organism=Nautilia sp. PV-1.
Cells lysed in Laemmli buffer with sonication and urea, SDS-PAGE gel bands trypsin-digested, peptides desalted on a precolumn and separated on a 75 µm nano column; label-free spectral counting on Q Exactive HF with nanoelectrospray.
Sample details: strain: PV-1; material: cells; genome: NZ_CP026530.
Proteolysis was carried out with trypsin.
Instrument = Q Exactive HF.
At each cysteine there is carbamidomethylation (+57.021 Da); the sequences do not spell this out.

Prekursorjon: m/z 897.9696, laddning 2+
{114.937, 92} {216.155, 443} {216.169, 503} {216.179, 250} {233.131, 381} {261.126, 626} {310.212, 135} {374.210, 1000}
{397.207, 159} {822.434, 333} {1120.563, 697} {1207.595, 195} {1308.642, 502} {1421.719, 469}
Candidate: M(ox)LILTSPSNPTGAVYSK 90%
PTMs: oxidation on M1; Formula: C79H131N19O26S; Theoretical neutral mass: 1793.9233 Da; Error: +0.7 ppm; Cleavages seen: 7 of 16; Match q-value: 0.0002; Measured neutral mass: 1793.925 Da
Ion assignments: b3 at 374.21 | y11 at 1120.56 | b2 at 261.13 | y13 at 1308.64 | y14 at 1421.72 | a2 at 233.13 | y8 at 822.43 | y12 at 1207.60 | y3 at 397.21 | b3-CH4SO at 310.21